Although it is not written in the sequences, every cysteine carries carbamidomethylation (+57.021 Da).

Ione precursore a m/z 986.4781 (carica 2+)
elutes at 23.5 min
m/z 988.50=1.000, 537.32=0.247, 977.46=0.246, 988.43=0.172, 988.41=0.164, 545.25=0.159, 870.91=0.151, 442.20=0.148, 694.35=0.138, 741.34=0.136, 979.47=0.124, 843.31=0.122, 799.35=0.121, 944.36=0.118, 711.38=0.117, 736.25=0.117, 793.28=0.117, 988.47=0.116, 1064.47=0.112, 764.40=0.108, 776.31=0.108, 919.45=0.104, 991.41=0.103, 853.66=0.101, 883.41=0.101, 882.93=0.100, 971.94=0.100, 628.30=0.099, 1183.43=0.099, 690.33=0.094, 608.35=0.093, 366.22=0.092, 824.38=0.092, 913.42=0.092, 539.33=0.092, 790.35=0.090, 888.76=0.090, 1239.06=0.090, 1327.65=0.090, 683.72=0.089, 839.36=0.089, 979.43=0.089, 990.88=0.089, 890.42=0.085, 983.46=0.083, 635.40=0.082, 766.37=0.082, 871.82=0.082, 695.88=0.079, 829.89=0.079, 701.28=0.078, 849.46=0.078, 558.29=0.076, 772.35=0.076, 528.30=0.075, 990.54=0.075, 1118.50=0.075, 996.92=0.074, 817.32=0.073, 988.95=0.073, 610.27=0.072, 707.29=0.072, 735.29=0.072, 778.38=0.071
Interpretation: VSQTETGSWSAETAPGVHK
Confidence: 90%
Chemical formula: C84H130N24O31
Precursor mass error: +4.2 ppm
Share of listed intensity explained: 18%
Bonds covered: 5 of 18
From protein: SH2 domain-containing protein 1A (SH2D1A, O60880)
Position in protein: 56-74
Organism: Homo sapiens
Precursor neutral mass: 1970.942 Da
Fragment assignments: 366.22 [y3-NH3+], 537.32 [y5+], 545.25 [b5+], 608.35 [y6+], 628.30 [b6-H2O+], 772.35 [b8-H2O+], 790.35 [b8+], 913.42 [b18++], 977.46 [precursor-H2O++], 979.47 [y10-NH3+]

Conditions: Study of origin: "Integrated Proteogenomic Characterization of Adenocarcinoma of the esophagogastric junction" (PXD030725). The sample was obtained from Homo sapiens. Sample details: material: esophagogastric junction tissue. Proteolysis: trypsin. Measurements were performed with autoflex as the instrument.